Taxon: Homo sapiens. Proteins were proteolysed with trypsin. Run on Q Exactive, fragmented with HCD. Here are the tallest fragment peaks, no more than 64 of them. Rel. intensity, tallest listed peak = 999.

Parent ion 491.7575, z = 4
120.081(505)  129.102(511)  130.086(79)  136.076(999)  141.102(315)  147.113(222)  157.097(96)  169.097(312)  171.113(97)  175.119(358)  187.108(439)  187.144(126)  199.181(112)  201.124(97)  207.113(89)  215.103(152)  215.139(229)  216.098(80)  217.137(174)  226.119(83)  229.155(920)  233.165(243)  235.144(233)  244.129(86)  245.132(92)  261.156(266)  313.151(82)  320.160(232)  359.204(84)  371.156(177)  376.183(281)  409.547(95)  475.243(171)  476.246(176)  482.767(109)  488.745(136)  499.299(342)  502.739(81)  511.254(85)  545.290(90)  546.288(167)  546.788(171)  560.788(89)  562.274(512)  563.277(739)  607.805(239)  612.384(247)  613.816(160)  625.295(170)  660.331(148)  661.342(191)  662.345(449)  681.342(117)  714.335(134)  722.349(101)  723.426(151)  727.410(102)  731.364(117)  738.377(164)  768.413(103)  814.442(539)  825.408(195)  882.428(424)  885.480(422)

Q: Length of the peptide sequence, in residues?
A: Residue count: 18.

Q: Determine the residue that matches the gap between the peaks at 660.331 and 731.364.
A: The step is 71.033; alanine (A) has residue mass 71.037 and matches it.

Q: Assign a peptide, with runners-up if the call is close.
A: {"DVKDGKYSQVLANGLDNK": 0.99}

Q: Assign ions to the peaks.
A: 129.10 [y1-H2O], 130.09 [y1-NH3], 136.08 [imm(Y)], 147.11 [y1], 187.11 [a2], 215.10 [b2], 244.13 [y2-NH3], 261.16 [y2], 376.18 [y3], 502.74 [b9-NH3++], 511.25 [b9++], 546.29 [y5], 560.79 [b10++], 660.33 [y6], 661.34 [y12++], 731.36 [y7], 738.38 [b14++]